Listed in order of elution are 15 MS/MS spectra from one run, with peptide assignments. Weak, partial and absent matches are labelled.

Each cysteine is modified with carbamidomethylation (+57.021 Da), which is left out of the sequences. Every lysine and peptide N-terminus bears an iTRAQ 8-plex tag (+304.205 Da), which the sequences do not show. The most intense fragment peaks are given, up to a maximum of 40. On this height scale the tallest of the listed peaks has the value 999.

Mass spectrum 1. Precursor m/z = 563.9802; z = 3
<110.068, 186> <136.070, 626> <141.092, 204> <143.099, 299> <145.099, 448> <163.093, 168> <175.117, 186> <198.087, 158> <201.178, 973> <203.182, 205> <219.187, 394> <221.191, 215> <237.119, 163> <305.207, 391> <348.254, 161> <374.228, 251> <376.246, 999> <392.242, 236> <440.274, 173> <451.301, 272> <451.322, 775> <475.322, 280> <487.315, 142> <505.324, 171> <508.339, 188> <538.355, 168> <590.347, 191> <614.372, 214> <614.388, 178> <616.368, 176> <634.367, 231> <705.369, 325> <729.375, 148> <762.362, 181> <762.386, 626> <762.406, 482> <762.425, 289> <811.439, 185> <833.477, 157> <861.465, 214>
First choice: AVDDGVNTYK (confidence 99%)
Chemical formula: C60[13C]14H120N18[15N]2O24; Bonds covered: 8 of 9; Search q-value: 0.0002
Peak annotations: 451.322 = y(1); 614.388 = y(2); 376.246 = b(1); 475.322 = b(2); 590.347 = b(3); 705.369 = b(4); 762.386 = b(5); 861.465 = b(6); 348.254 = a(1)

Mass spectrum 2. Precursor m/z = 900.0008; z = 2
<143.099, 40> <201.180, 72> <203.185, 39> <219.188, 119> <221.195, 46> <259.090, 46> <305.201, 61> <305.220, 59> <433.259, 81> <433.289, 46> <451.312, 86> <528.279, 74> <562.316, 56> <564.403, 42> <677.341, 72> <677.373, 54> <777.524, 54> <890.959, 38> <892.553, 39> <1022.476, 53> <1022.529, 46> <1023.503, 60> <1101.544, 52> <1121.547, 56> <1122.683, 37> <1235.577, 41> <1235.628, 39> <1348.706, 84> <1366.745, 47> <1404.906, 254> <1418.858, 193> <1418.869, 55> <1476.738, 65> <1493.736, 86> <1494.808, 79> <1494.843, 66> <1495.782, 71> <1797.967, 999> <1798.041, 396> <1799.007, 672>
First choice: QEDMVDVNLK (confidence 90%)
Chemical formula: C63[13C]14H131N19[15N]2O25S; Bonds covered: 8 of 9; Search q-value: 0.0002
Peak annotations: 451.312 = y(1); 564.403 = y(2); 777.524 = y(4); 892.553 = y(5); 1366.745 = y(9); 562.316 = b(2); 677.341 = b(3); 1022.476 = b(6); 1121.547 = b(7); 1235.577 = b(8); 1348.706 = y(9)-H2O

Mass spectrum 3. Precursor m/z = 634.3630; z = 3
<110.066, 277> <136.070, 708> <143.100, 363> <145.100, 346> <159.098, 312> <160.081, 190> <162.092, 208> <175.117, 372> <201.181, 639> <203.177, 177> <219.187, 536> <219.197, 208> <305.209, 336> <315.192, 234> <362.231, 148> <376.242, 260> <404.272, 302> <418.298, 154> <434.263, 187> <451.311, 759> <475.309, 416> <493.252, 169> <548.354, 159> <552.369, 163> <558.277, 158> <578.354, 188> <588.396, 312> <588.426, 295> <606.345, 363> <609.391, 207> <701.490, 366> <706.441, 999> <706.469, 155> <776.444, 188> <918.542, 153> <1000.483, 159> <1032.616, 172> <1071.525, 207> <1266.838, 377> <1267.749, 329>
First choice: AVLIGCNYPGTK (confidence 99%)
Chemical formula: C71[13C]14H141N21[15N]2O23S; Bonds covered: 8 of 11; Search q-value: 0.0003
Peak annotations: 451.311 = y(1); 552.369 = y(2); 609.391 = y(3); 706.441 = y(4); 475.309 = b(2); 588.396 = b(3); 701.490 = b(4); 918.542 = b(6)

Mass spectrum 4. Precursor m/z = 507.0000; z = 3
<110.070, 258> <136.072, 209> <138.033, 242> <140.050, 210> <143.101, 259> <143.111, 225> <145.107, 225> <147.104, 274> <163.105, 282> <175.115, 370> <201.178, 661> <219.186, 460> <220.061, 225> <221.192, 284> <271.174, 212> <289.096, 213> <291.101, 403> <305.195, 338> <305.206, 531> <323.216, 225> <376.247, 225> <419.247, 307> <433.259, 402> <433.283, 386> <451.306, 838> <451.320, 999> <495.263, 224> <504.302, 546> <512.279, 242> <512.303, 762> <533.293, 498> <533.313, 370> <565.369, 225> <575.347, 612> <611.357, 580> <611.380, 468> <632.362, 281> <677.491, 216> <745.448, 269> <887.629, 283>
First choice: NNVPLLLK (confidence 98%)
Chemical formula: C56[13C]14H123N17[15N]2O17; Bonds covered: 5 of 7; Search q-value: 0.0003
Peak annotations: 451.320 = y(1); 677.491 = y(3); 887.629 = y(5); 419.247 = b(1); 533.293 = b(2); 632.362 = b(3)

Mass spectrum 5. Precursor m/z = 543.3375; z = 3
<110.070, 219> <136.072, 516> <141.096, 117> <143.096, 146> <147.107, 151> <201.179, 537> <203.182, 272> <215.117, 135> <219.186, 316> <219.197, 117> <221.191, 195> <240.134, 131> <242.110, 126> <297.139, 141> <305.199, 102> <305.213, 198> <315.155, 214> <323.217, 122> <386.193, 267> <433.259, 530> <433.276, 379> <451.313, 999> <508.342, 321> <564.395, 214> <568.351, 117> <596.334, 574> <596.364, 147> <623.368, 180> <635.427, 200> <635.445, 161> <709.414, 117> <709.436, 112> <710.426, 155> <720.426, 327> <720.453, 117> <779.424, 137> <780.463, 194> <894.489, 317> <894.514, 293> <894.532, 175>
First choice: QYLANVALK (confidence 99%)
Chemical formula: C61[13C]14H126N18[15N]2O19; Bonds covered: 8 of 8; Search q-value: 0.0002
Peak annotations: 451.313 = y(1); 564.395 = y(2); 635.445 = y(3); 433.276 = b(1); 596.334 = b(2); 709.414 = b(3); 780.463 = b(4); 894.489 = b(5); 305.213 = tag ion

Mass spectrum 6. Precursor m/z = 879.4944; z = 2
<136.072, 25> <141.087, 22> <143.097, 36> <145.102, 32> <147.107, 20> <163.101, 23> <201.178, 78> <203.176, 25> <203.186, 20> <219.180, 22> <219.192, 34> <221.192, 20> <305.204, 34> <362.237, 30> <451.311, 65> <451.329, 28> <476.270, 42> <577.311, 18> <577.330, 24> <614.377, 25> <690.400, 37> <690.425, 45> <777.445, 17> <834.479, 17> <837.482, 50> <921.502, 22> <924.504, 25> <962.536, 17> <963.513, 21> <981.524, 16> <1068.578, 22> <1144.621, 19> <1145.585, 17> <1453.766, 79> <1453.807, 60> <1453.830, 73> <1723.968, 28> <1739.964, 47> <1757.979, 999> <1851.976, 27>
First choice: GNTLFSGYYK (confidence 99%)
Chemical formula: C68[13C]14H124N18[15N]2O22; Bonds covered: 9 of 9; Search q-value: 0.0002
Peak annotations: 451.311 = y(1); 614.377 = y(2); 777.445 = y(3); 834.479 = y(4); 921.502 = y(5); 1068.578 = y(6); 362.237 = b(1); 476.270 = b(2); 577.330 = b(3); 690.400 = b(4); 837.482 = b(5); 924.504 = b(6); 981.524 = b(7); 963.513 = b(7)-H2O; 1757.979 = prec

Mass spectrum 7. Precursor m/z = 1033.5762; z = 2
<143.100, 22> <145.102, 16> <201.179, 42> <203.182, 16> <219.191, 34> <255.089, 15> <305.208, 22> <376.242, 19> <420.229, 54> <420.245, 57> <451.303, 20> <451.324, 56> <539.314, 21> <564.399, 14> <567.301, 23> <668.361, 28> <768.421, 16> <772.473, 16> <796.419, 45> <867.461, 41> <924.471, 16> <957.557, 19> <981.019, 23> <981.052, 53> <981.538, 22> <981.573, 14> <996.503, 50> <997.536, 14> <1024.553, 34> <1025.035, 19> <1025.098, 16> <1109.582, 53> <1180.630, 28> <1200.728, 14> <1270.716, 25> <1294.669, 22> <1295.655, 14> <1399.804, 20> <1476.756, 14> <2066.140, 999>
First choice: AYTPVCIANHIHLPR (confidence 90%)
Chemical formula: C86[13C]7H148N27[15N]O23S; Bonds covered: 5 of 14; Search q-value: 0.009
Peak annotations: 772.473 = y(6); 957.557 = y(8); 539.314 = b(2); 996.503 = b(6); 1109.582 = b(7); 1180.630 = b(8); 1294.669 = b(9); 1024.553 = prec-H2O^2; 1025.035 = prec-NH3^2

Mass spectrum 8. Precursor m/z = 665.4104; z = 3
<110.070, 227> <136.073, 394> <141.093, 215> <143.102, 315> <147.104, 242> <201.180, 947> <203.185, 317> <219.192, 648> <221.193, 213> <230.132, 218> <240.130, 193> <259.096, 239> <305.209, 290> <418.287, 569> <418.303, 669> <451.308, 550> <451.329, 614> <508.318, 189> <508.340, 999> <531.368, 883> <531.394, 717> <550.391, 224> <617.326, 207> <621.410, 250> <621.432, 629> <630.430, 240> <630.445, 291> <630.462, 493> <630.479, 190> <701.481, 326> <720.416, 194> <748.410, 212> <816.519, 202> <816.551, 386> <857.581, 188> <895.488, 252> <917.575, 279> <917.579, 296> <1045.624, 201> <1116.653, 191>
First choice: LLVADTQAGSLIGK (confidence 99%)
Chemical formula: C75[13C]14H156N22[15N]2O26; Bonds covered: 9 of 13; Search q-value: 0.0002
Peak annotations: 508.340 = y(2); 621.432 = y(3); 418.303 = b(1); 630.445 = b(3); 701.481 = b(4); 816.519 = b(5); 917.575 = b(6); 1045.624 = b(7); 1116.653 = b(8)

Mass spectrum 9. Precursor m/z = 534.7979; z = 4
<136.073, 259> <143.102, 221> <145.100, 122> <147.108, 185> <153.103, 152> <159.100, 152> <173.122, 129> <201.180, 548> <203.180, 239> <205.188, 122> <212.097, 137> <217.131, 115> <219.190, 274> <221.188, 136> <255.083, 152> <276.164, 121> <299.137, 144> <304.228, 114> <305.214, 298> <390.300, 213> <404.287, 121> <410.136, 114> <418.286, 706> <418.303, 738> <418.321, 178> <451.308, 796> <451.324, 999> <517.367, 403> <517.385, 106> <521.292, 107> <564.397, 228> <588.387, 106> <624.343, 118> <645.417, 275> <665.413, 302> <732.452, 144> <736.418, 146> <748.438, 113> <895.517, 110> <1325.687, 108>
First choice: LVQSPNSFFM[Oxidation]DVK (confidence 99%)
Chemical formula: C83[13C]14H154N22[15N]2O27S; Bonds covered: 6 of 12; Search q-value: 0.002
Peak annotations: 451.324 = y(1); 665.413 = y(3); 418.303 = b(1); 517.367 = b(2); 645.417 = b(3); 732.452 = b(4); 895.517 = y(5)-CH4SO; 390.300 = a(1); 299.137 = int(SPN); 410.136 = int(FM[Oxidation]D); 305.214 = tag ion

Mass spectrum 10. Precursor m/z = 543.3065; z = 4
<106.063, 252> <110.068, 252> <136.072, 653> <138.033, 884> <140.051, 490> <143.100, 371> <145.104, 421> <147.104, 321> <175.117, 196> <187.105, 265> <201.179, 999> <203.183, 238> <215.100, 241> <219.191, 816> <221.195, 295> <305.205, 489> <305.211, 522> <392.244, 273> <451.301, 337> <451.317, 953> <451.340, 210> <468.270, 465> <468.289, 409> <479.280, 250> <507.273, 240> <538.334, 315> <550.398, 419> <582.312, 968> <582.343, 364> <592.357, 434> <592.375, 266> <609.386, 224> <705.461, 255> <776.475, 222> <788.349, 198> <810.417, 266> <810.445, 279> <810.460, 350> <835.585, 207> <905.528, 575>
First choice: VNWMHGNILTAQVLNR (confidence 60%)
Peak annotations: 175.117 = y(1); 305.211 = tag ion

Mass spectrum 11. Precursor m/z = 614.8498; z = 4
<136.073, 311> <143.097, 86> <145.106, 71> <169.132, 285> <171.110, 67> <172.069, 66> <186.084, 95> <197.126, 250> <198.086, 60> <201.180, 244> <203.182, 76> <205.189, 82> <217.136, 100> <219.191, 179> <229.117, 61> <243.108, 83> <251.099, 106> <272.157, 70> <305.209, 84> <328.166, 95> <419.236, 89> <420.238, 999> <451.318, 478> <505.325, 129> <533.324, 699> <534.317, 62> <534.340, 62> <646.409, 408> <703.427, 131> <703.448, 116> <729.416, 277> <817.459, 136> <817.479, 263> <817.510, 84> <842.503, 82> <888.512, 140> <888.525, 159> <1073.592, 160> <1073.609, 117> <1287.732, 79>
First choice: DLIGNAQGLTPVMLDYK (confidence 99%)
Chemical formula: C96[13C]14H182N26[15N]2O32S; Bonds covered: 11 of 16; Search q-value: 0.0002
Peak annotations: 451.318 = y(1); 729.416 = y(3); 842.503 = y(4); 420.238 = b(1); 533.324 = b(2); 646.409 = b(3); 703.427 = b(4); 817.479 = b(5); 888.512 = b(6); 1073.592 = b(8); 1287.732 = b(10); 505.325 = a(2); 229.117 = int(LD); 243.108 = int(GNA)

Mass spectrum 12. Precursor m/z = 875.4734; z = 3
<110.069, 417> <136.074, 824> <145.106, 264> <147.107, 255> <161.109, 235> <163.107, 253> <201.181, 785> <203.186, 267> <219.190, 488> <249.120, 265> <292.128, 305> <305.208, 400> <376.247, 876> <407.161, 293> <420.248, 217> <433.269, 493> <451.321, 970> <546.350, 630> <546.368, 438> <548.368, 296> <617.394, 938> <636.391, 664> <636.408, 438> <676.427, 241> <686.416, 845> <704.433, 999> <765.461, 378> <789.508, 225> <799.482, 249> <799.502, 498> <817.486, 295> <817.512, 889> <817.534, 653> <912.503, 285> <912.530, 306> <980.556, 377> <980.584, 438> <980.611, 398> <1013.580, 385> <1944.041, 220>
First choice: AGLASLYQDGSMLTFEGQK (confidence 99%)
Chemical formula: C102[13C]14H186N28[15N]2O36S; Bonds covered: 10 of 18; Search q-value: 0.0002
Peak annotations: 451.321 = y(1); 636.391 = y(3); 912.503 = y(5); 376.247 = b(1); 433.269 = b(2); 546.350 = b(3); 617.394 = b(4); 704.433 = b(5); 817.512 = b(6); 980.584 = b(7); 686.416 = b(5)-H2O; 799.502 = b(6)-H2O; 676.427 = a(5); 789.508 = a(6); 292.128 = int(YQ); 136.074 = immonium Y

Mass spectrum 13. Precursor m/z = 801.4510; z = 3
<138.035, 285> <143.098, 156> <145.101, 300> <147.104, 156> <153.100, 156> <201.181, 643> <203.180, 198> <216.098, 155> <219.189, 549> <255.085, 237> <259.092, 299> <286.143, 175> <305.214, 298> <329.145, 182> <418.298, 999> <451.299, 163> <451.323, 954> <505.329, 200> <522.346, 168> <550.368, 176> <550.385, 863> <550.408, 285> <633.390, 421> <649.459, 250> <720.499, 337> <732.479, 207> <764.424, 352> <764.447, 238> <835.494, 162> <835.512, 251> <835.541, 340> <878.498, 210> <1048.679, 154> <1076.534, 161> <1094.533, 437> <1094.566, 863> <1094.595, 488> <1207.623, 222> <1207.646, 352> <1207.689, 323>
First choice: LSQMNTDLFGGVDAVVK (confidence 99%)
Chemical formula: C92[13C]14H176N26[15N]2O32S; Bonds covered: 11 of 16; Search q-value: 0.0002
Peak annotations: 451.323 = y(1); 550.385 = y(2); 649.459 = y(3); 720.499 = y(4); 835.512 = y(5); 418.298 = b(1); 505.329 = b(2); 633.390 = b(3); 764.424 = b(4); 1094.533 = b(7); 1207.623 = b(8); 1076.534 = b(7)-H2O; 216.098 = int(SQ); 329.145 = int(GGVD); 305.214 = tag ion

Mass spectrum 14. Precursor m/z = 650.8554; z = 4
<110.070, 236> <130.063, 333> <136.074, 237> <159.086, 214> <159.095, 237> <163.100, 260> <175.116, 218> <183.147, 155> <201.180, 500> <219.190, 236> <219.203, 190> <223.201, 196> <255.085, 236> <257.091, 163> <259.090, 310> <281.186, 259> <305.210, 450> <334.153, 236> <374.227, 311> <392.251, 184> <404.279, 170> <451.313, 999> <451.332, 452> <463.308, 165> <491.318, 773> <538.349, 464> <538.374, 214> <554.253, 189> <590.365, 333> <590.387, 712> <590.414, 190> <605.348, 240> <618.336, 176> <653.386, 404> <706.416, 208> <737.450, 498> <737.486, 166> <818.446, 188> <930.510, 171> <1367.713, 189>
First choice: SVVFWSIEDHITSAADSK (confidence 90%)
Chemical formula: C103[13C]14H182N28[15N]2O36; Bonds covered: 8 of 17; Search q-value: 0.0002
Peak annotations: 451.313 = y(1); 538.349 = y(2); 653.386 = y(3); 392.251 = b(1); 491.318 = b(2); 590.387 = b(3); 737.450 = b(4); 1367.713 = b(9); 706.416 = y(4)-H2O; 110.070 = immonium H

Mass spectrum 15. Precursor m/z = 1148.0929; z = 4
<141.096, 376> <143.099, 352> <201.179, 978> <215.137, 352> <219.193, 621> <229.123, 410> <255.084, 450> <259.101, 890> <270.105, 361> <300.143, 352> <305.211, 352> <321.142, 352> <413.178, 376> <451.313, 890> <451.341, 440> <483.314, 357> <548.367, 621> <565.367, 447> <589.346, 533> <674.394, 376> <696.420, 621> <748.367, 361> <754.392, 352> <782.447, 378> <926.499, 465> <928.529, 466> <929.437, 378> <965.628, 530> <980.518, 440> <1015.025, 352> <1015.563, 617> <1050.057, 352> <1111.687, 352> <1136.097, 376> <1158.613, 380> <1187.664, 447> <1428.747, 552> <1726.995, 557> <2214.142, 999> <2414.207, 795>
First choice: DKLPDIGSEYEGDADTVSDAVEFVLQNFTEMNK (confidence 90%)
Chemical formula: C180[13C]21H314N47[15N]3O69S; Bonds covered: 10 of 32; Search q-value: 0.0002
Peak annotations: 451.313 = y(1); 565.367 = y(2); 926.499 = y(5); 1428.747 = y(9); 965.628 = b(3); 483.314 = b(3)^2; 589.346 = b(5)^2; 782.447 = b(9)^2; 1050.057 = b(14)^2; 2214.142 = b(15); 2414.207 = b(17); 305.211 = tag ion

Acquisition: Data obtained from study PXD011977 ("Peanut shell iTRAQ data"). The analysed material came from Arachis hypogaea. Sample conditions: run type: fraction series; material: shell; extract: high-pH reversed-phase peptide fraction; itraq channels: mixed treatment conditions. The sample was digested using trypsin. Measurements were performed with TripleTOF 5600 as the instrument.